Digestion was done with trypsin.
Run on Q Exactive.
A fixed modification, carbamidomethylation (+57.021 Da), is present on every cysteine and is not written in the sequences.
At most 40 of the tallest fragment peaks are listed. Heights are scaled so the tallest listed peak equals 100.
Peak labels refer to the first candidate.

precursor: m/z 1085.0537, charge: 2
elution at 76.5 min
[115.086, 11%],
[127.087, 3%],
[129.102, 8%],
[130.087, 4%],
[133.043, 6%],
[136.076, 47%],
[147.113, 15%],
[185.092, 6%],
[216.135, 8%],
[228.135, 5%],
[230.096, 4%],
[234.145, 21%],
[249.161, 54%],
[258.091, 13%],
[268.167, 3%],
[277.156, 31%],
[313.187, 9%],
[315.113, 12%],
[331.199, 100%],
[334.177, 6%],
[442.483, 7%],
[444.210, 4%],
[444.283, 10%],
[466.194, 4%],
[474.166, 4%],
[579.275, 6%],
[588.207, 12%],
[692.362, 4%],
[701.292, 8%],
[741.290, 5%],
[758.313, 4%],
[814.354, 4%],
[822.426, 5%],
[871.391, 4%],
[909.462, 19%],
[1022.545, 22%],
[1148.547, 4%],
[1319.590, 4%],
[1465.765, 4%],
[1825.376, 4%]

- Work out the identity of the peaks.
  147.113: y1; 234.145: y2; 331.199: y3; 444.283: y4; 909.462: y8; 1022.545: y9; 1465.765: y13; 277.156: b2; 129.102: y1-H2O; 130.087: y1-NH3; 216.135: y2-H2O; 313.187: y3-H2O; 249.161: a2; 185.092: int. PS; 228.135: int. NI; 230.096: int. PC-CO; 258.091: int. PC; 268.167: int. LGP; 315.113: int. GPC; 334.177: int. YLG; 444.210: int. SENI; 466.194: int. STYN; 474.166: int. PCSE; 588.207: int. PCSEN; 701.292: int. PCSENI; 133.043: Imm-C(cam); 136.076: Imm-Y

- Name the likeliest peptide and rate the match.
  IYLGPCSENILSTYNIPSK (0.99)

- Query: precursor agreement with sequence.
  The calculated m/z comes out at 1085.0485, for an error of +4.8 ppm.

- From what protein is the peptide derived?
  Membrane protein insertase YidC (yidC, A0AA87TFL3, Treponema medium), residues 318 to 336.

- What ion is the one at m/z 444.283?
  The identity of the m/z 444.283 peak is y4: the last 4 residues (IPSK), charge 1+.

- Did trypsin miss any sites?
  There are none.